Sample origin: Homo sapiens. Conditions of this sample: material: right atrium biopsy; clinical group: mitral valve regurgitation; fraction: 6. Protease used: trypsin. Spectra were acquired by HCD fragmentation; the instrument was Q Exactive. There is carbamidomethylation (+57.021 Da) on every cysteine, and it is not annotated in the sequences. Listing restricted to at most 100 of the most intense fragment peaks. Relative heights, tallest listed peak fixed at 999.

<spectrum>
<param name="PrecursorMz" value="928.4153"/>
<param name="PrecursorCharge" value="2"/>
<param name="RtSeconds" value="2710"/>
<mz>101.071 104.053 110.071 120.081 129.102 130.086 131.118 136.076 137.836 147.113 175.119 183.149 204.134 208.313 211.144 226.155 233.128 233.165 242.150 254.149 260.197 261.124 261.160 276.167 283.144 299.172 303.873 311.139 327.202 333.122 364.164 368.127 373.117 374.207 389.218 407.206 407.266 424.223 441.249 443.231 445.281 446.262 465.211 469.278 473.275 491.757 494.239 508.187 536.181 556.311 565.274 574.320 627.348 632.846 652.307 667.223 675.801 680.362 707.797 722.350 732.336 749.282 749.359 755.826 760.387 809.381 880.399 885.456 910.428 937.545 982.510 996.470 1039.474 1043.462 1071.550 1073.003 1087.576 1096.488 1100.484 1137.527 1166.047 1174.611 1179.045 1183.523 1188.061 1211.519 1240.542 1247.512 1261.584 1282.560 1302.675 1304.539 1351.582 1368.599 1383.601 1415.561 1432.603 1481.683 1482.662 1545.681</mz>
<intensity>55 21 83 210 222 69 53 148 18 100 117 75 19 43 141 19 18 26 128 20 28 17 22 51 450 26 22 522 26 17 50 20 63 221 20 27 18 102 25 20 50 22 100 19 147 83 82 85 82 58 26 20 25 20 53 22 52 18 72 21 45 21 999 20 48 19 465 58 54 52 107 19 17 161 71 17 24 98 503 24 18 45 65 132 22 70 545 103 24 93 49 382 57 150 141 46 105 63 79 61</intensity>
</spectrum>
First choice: YFLQGM[Oxidation]GYMPSASMTR
Confidence: very high, 99%
Other contenders: none
Molecular formula: C81H122N20O24S3; Error: +3.1 ppm; Share of listed intensity explained: 63%; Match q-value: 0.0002; Neutral mass: 1854.816 Da
Fragment ions: 101.071 (immonium Q), 104.053 (immonium M), 120.081 (immonium F), 136.076 (immonium Y), 175.119 (y1+), 233.165 (int(FL-CO)), 242.150 (int(LQ)), 261.160 (int(FL)), 276.167 (y2+), 283.144 (a2+), 299.172 (int(LQG)), 311.139 (b2+), 333.122 (int(QGM[Oxidation])), 368.127 (int(M[Oxidation]GY)), 389.218 (int(FLQ)), 407.206 (y3+), 424.223 (b3+), 494.239 (y4+), 565.274 (y5+), 652.307 (y6+), 707.797 (y13-H2O++), 732.336 (y7-NH3+), 749.359 (y7+), 880.399 (y8+), 1043.462 (y9+), 1100.484 (y10+), 1183.523 (y11-CH4SO+), 1240.542 (y12-CH4SO+), 1247.512 (y11+), 1304.539 (y12+), 1368.599 (y13-CH4SO+), 1415.561 (y13-NH3+), 1432.603 (y13+), 1481.683 (y14-CH4SO+), 1545.681 (y14+)